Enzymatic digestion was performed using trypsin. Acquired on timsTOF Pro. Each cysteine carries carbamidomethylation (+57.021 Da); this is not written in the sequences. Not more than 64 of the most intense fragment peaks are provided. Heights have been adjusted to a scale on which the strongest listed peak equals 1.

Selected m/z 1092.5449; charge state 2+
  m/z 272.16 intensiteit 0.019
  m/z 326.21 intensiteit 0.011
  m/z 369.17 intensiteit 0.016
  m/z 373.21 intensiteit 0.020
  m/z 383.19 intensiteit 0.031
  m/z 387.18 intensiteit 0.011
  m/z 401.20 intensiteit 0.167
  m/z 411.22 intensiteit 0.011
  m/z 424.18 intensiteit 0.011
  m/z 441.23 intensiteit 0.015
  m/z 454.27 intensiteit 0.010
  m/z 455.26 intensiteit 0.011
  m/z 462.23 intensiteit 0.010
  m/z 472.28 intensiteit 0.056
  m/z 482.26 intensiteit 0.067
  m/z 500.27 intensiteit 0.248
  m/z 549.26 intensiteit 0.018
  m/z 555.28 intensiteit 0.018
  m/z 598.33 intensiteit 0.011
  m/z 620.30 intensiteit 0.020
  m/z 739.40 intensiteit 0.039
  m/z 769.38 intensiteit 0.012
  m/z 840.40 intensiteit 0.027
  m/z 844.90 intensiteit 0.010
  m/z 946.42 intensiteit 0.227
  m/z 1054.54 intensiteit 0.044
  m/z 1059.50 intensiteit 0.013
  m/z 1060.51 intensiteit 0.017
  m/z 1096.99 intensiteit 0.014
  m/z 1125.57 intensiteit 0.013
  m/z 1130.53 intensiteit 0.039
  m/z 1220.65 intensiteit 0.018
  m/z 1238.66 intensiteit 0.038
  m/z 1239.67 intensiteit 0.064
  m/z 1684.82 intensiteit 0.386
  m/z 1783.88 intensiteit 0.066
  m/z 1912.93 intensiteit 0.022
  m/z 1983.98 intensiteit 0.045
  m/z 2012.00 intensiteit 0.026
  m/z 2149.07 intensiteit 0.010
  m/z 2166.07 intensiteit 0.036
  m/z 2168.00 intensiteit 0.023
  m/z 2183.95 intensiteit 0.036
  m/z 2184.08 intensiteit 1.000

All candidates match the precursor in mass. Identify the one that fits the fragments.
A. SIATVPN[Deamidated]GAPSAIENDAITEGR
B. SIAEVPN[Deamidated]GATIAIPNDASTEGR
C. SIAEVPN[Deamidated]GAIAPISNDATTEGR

Answer B: SIAEVPN[Deamidated]GATIAIPNDASTEGR. b and y ion matches: 6 for A, 18 for B and 10 for C.

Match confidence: 95%
Marked peaks: 272.16 b3, 369.17 VPN[Deamidated]G internal, 373.21 a4, 383.19 b4-18, 401.20 b4, 462.23 y4, 472.28 a5, 482.26 b5-18, 500.27 b5, 549.26 y5, 555.28 PN[Deamidated]GATI internal, 620.30 y6, 769.38 b8, 840.40 b9, 946.42 y9, 1054.54 b11, 1059.50 y10, 1125.57 b12, 1130.53 y11, 1220.65 b13-18, 1238.66 b13, 1684.82 y17, 1783.88 y18, 1912.93 y19, 1983.98 y20, 2184.08 parent